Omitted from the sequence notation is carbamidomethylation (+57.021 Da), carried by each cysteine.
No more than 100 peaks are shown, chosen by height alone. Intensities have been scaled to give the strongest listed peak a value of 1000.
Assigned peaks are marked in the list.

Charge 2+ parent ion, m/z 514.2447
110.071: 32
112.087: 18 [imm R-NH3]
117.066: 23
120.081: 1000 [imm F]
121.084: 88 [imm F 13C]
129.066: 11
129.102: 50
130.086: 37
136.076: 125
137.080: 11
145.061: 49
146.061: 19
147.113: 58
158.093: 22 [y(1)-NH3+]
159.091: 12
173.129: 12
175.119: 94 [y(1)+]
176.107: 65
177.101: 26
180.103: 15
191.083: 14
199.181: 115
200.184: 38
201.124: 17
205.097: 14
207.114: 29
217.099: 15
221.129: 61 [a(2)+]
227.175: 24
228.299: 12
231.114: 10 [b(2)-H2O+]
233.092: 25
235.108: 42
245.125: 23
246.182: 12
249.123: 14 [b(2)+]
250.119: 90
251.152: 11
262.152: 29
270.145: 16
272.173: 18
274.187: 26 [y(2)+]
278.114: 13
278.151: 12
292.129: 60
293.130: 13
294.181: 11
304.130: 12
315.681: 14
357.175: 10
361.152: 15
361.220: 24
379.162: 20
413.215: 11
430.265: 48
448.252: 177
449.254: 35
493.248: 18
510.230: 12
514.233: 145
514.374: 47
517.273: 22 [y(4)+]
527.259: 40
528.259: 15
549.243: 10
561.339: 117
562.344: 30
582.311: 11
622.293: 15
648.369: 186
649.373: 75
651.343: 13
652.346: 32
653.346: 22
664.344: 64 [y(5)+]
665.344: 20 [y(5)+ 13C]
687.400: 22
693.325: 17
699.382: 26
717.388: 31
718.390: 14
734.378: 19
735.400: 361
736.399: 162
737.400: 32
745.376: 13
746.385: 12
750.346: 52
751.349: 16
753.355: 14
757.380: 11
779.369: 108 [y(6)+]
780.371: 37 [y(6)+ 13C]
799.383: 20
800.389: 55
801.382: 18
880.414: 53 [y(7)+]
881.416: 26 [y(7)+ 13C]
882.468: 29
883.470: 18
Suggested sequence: FTDFNEVR [99%]
Mods: none; Mass error: -2.2 ppm; Explained intensity: 34%; Observed mass: 1026.475 Da; Residues the ladder does not order: N5-E6
Probably mixed in: SGFSSISVSR, charge 2, m/z 513.76; its peaks: b(2)+ 145.061, y(2)+ 262.152, b(3)+ 292.129, y(3)+ 361.220, b(4)+ 379.162, y(4)+ 448.252, y(5)+ 561.339, y(6)+ 648.369, y(7)+ 735.400, y(8)+ 882.468

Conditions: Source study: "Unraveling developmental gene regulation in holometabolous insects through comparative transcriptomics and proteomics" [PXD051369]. The sample comes from Bombyx mori. Experimental condition: material: whole animal; time: egg, freshly laid (white); stage: egg. The peptides result from digestion with trypsin. These are HCD spectra acquired on Orbitrap Exploris 480.